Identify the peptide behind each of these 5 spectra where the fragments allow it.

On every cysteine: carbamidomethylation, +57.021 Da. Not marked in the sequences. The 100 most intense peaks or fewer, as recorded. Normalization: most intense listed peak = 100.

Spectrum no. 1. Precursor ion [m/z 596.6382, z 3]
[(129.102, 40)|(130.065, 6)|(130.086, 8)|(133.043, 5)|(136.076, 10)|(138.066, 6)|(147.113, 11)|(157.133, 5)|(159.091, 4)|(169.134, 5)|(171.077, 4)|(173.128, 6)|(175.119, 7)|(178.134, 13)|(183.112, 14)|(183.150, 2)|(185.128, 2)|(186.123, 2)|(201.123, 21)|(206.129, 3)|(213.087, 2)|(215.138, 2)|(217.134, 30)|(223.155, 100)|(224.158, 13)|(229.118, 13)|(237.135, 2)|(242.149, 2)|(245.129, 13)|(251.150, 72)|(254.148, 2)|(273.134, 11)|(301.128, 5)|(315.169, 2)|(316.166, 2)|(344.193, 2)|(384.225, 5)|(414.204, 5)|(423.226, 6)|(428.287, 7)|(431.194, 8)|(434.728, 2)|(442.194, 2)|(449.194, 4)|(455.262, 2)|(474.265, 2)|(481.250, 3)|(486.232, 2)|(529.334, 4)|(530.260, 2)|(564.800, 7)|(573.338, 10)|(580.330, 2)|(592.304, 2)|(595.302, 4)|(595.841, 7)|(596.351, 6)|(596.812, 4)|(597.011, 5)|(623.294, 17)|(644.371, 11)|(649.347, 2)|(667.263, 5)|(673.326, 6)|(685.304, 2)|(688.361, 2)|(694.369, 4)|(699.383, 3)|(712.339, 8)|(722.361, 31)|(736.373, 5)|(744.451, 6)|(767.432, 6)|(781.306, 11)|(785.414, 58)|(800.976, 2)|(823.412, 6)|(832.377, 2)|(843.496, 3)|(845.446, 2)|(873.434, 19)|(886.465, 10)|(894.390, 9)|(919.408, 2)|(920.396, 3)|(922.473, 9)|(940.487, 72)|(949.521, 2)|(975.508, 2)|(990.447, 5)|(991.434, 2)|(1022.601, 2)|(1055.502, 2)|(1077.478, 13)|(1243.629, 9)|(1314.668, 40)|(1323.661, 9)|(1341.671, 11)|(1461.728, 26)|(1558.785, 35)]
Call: LDPFADGGKTPDANQLK selected as M+1
Chance of being right: 99%
Molecular formula: C78H123N21O27
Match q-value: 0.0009
What each peak is:
- 147.113: y1 +K
- 573.338: y5
- 688.361: y6 +D
- 785.414: y7 +P
- 886.465: y8 +T
- 564.800: y11^2 +GGK
- 1243.629: y12 +D
- 1314.668: y13 +A
- 1461.728: y14 +F
- 1558.785: y15 +P
- 229.118: b2 +LD
- 129.102: y1-H2O
- 130.086: y1-NH3
- 434.728: y8-H2O^2
- 722.361: y14-H2O^2
- 201.123: a2
- 316.166: PFA internal
- 344.193: GGKT internal
- 384.225: GKTP internal
- 431.194: DPFA internal

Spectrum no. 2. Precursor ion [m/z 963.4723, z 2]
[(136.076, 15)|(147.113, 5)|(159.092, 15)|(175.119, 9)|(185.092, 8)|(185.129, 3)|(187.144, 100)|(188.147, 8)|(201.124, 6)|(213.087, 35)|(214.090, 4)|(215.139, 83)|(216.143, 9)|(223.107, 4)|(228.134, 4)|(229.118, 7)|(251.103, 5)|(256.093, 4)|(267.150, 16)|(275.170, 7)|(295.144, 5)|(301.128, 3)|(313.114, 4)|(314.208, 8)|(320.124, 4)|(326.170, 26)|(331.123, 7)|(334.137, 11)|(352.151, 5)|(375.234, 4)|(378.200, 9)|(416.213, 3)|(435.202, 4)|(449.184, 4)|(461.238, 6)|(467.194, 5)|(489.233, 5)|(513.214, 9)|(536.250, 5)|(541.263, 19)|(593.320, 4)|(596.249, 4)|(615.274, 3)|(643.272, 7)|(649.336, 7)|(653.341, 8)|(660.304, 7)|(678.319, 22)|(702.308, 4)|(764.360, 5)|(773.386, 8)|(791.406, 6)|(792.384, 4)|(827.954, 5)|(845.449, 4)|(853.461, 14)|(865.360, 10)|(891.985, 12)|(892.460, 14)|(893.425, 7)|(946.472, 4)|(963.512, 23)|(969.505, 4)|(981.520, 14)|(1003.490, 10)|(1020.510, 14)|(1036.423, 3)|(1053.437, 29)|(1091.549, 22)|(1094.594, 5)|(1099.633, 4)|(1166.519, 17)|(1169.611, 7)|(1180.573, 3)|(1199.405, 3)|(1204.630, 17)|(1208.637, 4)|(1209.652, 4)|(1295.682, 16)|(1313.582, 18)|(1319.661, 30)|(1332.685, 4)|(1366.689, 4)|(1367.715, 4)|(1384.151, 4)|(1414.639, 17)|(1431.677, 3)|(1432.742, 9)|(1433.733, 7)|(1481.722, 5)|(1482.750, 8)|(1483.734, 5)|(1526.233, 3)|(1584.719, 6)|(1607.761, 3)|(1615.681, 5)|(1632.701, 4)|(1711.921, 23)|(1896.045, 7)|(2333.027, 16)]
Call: AGSDIDASNLQSLFMSLR selected as M+1
Chance of being right: 90%
Molecular formula: C81H133N23O29S
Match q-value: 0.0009
What each peak is:
- 175.119: y1 +R
- 375.234: y3 +SL
- 653.341: y5 +FM
- 853.461: y7 +SL
- 981.520: y8 +Q
- 1094.594: y9 +L
- 1208.637: y10 +N
- 1295.682: y11 +S
- 1366.689: y12 +A
- 1481.722: y13 +D
- 331.123: b4
- 313.114: b4-H2O

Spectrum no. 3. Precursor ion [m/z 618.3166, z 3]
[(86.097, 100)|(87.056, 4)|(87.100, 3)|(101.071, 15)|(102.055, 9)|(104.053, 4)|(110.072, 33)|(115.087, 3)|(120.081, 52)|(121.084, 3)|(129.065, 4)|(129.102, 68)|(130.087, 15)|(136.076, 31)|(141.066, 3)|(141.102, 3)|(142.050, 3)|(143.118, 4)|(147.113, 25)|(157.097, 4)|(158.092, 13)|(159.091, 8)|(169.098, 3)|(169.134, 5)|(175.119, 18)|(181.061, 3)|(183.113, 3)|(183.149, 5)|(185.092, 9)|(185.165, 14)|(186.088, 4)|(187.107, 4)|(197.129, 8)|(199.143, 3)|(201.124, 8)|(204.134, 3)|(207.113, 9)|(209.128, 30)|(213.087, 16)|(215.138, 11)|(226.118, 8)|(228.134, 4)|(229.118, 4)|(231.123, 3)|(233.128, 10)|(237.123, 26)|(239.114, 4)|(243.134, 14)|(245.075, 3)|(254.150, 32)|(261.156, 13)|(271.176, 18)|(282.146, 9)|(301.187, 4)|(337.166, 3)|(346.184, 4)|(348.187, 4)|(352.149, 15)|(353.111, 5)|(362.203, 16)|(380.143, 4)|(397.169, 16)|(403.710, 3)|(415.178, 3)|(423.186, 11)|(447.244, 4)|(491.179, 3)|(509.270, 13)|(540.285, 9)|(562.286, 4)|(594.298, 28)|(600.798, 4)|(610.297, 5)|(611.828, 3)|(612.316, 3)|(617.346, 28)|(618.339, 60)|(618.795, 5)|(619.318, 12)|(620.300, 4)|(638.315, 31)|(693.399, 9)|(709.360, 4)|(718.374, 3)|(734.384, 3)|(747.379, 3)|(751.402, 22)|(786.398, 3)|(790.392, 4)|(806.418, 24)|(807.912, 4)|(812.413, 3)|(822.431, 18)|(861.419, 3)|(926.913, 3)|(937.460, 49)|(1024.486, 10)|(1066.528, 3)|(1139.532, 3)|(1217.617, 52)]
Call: RTHFMLPYPVNYASR selected as M+1
Chance of being right: 55%
What each peak is:
- 175.119: y1 +R
- 610.297: y5
- 709.360: y6 +V
- 806.418: y7 +P
- 403.710: y7^2
- 1066.528: y9 +PY
- 337.166: b5^2
- 786.398: b6 +L
- 158.092: y1-NH3
- 346.184: y6-H2O^2
- 612.316: prec-NH3^3
- 86.097: immonium L/I
- 87.056: immonium N
- 104.053: immonium M
- 110.072: immonium H
- 120.081: immonium F
- 136.076: immonium Y
- 87.100: immonium L/I M+1
- 121.084: immonium F M+1

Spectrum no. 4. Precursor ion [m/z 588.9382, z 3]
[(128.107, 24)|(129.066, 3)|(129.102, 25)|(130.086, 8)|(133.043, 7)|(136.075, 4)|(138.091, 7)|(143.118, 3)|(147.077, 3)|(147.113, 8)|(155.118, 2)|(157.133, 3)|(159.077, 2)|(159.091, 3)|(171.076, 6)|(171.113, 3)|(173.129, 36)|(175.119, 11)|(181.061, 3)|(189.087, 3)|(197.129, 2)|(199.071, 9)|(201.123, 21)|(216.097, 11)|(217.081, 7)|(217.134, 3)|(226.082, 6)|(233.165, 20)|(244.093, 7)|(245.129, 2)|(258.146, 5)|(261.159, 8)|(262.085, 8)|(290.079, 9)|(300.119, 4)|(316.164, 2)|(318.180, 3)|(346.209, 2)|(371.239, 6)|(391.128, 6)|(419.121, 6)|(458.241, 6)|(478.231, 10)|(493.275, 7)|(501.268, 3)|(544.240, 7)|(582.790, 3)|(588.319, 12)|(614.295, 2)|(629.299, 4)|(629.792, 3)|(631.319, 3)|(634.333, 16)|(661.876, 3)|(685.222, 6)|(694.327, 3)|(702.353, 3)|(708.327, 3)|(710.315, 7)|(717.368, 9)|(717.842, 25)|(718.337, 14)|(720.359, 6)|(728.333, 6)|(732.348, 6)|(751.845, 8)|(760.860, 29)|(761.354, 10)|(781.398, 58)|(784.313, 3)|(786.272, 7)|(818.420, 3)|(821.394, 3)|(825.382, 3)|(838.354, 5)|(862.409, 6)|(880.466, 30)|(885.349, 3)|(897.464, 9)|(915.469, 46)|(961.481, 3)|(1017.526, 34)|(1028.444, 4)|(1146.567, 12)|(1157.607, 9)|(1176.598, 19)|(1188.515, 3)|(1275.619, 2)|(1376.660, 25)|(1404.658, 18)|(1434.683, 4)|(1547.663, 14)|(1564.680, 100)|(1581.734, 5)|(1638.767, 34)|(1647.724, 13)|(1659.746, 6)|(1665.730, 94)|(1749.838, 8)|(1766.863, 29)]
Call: NEGSPDRVDWDFAQK selected as M+1
Chance of being right: 90%
Molecular formula: C76H110N22O27
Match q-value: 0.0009
What each peak is:
- 147.113: y1 +K
- 138.091: y2^2 +Q
- 346.209: y3 +A
- 493.275: y4 +F
- 582.790: y9^2
- 1376.660: y11 +PD
- 732.348: y12^2 +S
- 760.860: y13^2 +G
- 825.382: y14^2 +E
- 244.093: b2 +NE
- 129.102: y1-H2O
- 130.086: y1-NH3
- 258.146: y2-NH3
- 1146.567: y9-H2O
- 226.082: b2-H2O
- 216.097: a2
- 159.091: immonium W

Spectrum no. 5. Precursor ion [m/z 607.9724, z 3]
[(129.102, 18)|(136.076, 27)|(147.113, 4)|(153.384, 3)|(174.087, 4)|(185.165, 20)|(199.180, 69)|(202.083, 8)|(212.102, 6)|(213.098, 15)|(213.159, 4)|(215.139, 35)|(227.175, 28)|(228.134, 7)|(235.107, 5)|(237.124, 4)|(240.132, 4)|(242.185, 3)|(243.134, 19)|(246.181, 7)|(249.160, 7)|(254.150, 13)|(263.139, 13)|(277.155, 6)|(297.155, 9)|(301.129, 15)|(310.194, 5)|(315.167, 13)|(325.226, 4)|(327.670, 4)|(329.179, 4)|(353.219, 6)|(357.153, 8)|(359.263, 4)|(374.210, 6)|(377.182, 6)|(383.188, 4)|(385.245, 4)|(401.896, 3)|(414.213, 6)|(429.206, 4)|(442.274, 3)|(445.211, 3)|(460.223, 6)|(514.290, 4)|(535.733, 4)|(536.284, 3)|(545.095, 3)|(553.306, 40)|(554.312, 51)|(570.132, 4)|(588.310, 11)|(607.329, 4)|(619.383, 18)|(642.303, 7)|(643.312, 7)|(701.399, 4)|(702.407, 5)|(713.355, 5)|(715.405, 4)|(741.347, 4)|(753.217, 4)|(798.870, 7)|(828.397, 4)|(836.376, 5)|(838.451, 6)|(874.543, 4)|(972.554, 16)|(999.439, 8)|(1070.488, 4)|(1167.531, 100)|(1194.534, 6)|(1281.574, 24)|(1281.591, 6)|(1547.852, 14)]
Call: LLNSLNPAYGHWVGSHG
Chance of being right: 99%
Molecular formula: C83H120N24O23
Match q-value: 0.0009
What each peak is:
- 213.098: y2 +HG
- 357.153: y4 +GS
- 642.303: y6 +WV
- 836.376: y8 +GH
- 999.439: y9 +Y
- 1070.488: y10 +A
- 1167.531: y11 +P
- 1281.574: y12 +N
- 741.347: y14^2 +SL
- 227.175: b2 +LL
- 199.180: a2
- 297.155: LNS-H2O internal
- 315.167: LNS internal
- 429.206: NSLN internal
- 136.076: immonium Y

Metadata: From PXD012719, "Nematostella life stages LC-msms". The sample under study is from Nematostella vectensis. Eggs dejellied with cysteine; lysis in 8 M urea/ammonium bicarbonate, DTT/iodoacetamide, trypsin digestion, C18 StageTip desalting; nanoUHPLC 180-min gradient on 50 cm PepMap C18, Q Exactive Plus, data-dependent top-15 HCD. Proteolytic enzyme: trypsin. Fragments with a clear isotope pattern were recalculated as singly charged ions.